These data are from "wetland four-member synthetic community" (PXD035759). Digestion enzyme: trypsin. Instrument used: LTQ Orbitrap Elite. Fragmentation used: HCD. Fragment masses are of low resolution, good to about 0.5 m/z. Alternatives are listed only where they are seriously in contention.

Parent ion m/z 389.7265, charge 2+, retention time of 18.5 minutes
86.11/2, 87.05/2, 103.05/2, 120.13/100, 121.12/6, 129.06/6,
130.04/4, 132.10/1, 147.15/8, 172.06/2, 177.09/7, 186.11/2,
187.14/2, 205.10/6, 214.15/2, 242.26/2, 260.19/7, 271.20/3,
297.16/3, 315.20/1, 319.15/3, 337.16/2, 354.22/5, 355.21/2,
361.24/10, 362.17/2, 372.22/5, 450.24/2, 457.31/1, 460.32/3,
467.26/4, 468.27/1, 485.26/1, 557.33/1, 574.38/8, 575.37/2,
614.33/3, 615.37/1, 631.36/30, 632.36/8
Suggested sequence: FGNVTLK
Assignment confidence: 99%
Also possible: none in contention
Molecular formula: C36H59N9O10; Monoisotopic mass: 777.4385 Da; Source protein: Phage tail region protein (Ccel_1502, B8I228); Taxon: Ruminiclostridium cellulolyticum; Observed mass: 777.438 Da; Residues whose order the peaks leave open: none
Explained peaks: {"y6": 631.36, "y3": 361.24, "b6": 632.36, "y1": 147.15, "y5": 574.38, "y2": 260.19, "a2": 177.09, "y1-H2O": 129.06, "b2": 205.10, "y4": 460.32, "b3": 319.15, "Imm-L/I": 86.11, "y5 isotope": 575.37, "y3 isotope": 362.17}